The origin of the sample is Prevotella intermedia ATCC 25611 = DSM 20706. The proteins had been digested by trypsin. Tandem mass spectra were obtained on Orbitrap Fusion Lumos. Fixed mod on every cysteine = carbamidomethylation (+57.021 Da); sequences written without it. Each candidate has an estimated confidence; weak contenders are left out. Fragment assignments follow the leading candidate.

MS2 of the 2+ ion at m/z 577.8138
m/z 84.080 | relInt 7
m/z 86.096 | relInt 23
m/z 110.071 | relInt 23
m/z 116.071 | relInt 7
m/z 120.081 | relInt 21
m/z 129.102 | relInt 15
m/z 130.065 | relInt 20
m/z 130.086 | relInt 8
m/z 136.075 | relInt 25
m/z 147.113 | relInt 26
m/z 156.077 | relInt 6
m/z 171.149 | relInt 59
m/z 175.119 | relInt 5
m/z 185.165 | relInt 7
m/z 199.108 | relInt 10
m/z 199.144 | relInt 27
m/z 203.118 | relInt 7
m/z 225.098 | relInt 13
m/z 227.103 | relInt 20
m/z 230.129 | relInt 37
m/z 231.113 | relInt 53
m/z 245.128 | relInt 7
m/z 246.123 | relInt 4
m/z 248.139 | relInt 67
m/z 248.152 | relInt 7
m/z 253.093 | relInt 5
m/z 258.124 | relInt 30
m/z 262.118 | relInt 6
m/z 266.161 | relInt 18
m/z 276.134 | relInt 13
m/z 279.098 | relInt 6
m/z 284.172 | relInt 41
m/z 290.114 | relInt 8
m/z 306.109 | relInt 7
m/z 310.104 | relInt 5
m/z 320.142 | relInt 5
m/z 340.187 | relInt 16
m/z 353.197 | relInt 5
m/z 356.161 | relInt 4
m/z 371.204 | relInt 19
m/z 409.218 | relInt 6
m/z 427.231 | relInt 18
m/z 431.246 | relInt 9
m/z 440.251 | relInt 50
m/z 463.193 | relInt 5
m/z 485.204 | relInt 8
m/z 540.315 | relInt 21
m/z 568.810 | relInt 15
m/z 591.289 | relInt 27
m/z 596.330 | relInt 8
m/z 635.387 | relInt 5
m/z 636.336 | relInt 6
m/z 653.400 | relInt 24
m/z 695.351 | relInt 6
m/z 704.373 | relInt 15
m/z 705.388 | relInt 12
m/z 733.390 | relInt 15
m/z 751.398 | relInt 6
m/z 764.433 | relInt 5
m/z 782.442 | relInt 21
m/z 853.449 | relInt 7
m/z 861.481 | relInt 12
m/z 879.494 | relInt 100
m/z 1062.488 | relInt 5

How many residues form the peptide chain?
Its length is 9 residues.

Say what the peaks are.
y1 = 147.113; y2 = 284.172; y3 = 427.231; y4 = 540.315; y5 = 653.400; y6 = 782.442; y7 = 879.494; y7++ = 440.251; b2 = 276.134; y1-H2O = 129.102; y1-NH3 = 130.086; y2-H2O = 266.161; y3-H2O = 409.218; y5-H2O = 635.387; y6-H2O = 764.433; y7-H2O = 861.481; y7-H2O++ = 431.246; b2-H2O = 258.124; b3-NH3 = 356.161; b4-NH3 = 485.204; b7-H2O = 853.449; a2 = 248.139; p-H2O++ = 568.810; int. PE-CO = 199.108; int. PE = 227.103; int. FP = 245.128; int. PEL = 340.187; int. PELLE[+14.0157] = 596.330; int. PELLE[+14.0157]H = 733.390; immonium K-NH3 = 84.080; immonium L/I = 86.096; immonium H = 110.071; immonium F = 120.081

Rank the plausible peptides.
QFPELLE[+14.0157]HK, probability 90%

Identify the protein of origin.
Peptidase T (pepT, A0A2A6EH26), residues 114 to 122.